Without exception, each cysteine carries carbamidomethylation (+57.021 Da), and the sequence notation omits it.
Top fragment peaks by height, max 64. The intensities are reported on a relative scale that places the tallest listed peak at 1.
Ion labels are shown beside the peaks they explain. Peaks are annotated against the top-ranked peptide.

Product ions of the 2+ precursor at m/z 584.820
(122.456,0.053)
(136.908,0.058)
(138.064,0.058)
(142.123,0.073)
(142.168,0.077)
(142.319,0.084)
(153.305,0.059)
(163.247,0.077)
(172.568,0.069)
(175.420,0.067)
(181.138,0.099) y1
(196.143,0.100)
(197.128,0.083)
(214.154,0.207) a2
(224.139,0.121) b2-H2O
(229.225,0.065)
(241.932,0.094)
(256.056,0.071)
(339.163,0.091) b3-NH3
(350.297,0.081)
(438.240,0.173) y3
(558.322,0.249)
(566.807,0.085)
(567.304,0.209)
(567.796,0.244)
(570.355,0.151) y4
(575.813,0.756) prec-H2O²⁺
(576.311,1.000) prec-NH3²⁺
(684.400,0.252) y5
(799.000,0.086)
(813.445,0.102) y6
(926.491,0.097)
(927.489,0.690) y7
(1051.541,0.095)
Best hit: QLNENK[+4.0251]QER[+6.0201]
P(correct): 99%
Other contenders: none
PTMs: a SILAC label on K6 and a heavy SILAC label on R9; Calculated mass: 1167.6241 Da; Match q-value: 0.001; Organism: Homo sapiens; Precursor neutral mass: 1167.625 Da; Residues whose order the peaks leave open: Q1-L2, Q7-E8

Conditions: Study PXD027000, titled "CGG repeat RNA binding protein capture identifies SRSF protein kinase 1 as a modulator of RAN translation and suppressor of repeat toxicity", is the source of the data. The sample was taken from Homo sapiens. Proteins were cut into peptides with trypsin. Which instrument and fragmentation? Orbitrap Fusion and HCD.